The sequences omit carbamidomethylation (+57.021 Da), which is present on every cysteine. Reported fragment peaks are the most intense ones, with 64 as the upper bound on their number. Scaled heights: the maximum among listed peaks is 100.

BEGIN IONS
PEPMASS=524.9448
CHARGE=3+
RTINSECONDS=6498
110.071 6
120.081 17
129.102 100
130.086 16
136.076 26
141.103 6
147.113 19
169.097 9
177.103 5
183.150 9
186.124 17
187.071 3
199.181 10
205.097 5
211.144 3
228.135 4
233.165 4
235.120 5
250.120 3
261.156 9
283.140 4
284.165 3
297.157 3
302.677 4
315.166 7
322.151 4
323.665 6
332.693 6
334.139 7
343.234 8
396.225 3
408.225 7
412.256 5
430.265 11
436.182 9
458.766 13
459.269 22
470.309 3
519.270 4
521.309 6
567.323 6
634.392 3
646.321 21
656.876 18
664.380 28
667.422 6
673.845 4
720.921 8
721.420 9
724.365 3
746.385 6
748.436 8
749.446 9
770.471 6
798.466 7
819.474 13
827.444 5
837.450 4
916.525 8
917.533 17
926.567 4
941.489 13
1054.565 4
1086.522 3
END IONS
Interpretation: GKEGFINYPHSPVK (almost certain, 99%)
Elemental formula: C73H109N19O20; Precursor mass error: +1.9 ppm; Share of listed intensity explained: 53%; Bond coverage: 10 of 13; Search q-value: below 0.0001; Protein's organism: Staphylococcus aureus; Neutral mass: 1571.813 Da; Order not fixed by the main ion series: G1-K2, G4-F5, P12-V13
Annotated peaks: 110.071 -> imm. H; 120.081 -> imm. F; 129.102 -> y1-H2O; 130.086 -> y1-NH3; 136.076 -> imm. Y; 147.113 -> y1; 169.097 -> b2-NH3; 186.124 -> b2; 284.165 -> y5²⁺; 297.157 -> b3-H2O; 315.166 -> b3; 322.151 -> PHS internal; 332.693 -> y6²⁺; 334.139 -> EGF internal; 343.234 -> y3; 412.256 -> y4-H2O; 430.265 -> y4; 519.270 -> precursor-NH3³⁺; 567.323 -> y5; 664.380 -> y6; 746.385 -> b7; 827.444 -> y7; 941.489 -> y8; 1054.565 -> y9

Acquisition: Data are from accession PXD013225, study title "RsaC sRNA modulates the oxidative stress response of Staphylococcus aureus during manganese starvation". Sample origin: Staphylococcus aureus. The peptides result from digestion with trypsin.